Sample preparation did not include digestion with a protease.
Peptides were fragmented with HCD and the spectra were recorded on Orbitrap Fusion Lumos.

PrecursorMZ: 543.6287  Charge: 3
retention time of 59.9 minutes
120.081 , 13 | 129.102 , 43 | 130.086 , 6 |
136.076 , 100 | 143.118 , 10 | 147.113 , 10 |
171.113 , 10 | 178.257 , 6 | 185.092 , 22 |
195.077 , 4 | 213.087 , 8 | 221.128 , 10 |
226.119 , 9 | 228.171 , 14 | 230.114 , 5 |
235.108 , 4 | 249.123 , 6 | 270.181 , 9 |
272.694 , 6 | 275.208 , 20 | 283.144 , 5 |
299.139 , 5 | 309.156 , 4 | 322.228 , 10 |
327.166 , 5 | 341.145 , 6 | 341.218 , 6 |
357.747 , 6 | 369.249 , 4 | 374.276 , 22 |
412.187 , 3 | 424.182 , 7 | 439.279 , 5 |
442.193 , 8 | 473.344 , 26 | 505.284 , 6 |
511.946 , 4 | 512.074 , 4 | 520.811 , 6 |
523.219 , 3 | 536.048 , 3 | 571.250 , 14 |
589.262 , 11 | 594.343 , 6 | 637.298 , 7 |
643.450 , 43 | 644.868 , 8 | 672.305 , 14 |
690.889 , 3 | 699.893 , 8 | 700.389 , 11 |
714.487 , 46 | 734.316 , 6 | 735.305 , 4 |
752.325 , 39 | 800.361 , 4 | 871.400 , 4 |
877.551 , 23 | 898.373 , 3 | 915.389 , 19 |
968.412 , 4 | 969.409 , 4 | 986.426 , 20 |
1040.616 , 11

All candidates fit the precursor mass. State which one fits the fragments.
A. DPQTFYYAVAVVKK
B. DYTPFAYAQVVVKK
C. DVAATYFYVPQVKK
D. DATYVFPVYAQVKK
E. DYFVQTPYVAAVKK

A.

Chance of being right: 98%
Labelled peaks:
ion	m/z
y1	147.113
y2	275.208
y3	374.276
y4	473.344
y5 2+	272.694
y6	643.450
y6 2+	322.228
y7	714.487
y7 2+	357.747
y8	877.551
y8 2+	439.279
y9	1040.616
y9 2+	520.811
y10 2+	594.343
y11 2+	644.868
y13 3+	505.284
b2	213.087
b3	341.145
b4	442.193
b5	589.262
b6	752.325
b7	915.389
b8	986.426
y1-H2O	129.102
y1-NH3	130.086
y12-H2O 2+	699.893
y12-NH3 2+	700.389
b2-H2O	195.077
b4-H2O	424.182
b5-H2O	571.250
b6-H2O	734.316
b6-NH3	735.305
b8-H2O	968.412
a2	185.092
internal-AV-CO	143.118
internal-AV	171.113
internal-TF-CO	221.128
internal-PQ	226.119
internal-VK	228.171
internal-QT	230.114
internal-YA	235.108
internal-TF	249.123
internal-VAV	270.181
internal-PQT-H2O	309.156
internal-PQT	327.166
internal-AVAV	341.218
internal-VAVV	369.249
internal-TFY	412.187
internal-PQTFY	637.298
internal-PQTFYY	800.361
Imm-F	120.081
Imm-Y	136.076
b8-H2O M+1	969.409